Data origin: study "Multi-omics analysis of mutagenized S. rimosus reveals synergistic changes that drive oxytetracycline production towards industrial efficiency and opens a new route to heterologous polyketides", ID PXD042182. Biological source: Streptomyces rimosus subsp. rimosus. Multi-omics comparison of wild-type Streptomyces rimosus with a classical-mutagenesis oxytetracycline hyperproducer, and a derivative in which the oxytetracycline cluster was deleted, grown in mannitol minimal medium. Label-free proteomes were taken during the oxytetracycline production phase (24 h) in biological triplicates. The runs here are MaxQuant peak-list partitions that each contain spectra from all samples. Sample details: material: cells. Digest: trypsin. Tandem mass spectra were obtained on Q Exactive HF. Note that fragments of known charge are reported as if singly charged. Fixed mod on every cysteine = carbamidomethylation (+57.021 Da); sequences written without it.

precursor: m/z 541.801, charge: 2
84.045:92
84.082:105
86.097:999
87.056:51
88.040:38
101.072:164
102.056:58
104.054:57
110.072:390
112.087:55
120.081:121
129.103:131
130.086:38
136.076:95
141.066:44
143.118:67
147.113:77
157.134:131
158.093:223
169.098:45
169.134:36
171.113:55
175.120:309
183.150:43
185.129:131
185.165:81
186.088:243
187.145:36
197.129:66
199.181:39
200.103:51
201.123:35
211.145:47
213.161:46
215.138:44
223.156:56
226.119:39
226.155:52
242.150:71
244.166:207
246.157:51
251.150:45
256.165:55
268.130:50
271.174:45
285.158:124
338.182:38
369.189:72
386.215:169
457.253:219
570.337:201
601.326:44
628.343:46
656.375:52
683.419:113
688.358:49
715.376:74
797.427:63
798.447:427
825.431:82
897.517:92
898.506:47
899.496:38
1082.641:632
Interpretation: NAVDLLAPGGR (99%)
Formula: C46H79N15O15
Theoretical neutral mass: 1081.5880 Da
Bond coverage: 7 of 10
Order not shown by the fragments: N1-A2, P8-G10
Labelled peaks:
y_1+: 175.120
y_4+: 386.215
y_5+: 457.253
y_6+: 570.337
y_7+: 683.419
y_8+: 798.447
y_9+: 897.517
b_2+: 186.088
b_3+: 285.158
y_4-NH3+: 369.189
b_3-NH3+: 268.130
a_1+: 87.056
a_2+: 158.093
internal AV-CO: 143.118
internal LA-CO: 157.134
internal AP: 169.098
internal AV: 171.113
internal LA: 185.129
internal APG: 226.119
imm L/I: 86.097
imm D: 88.040
imm R-NH3: 112.087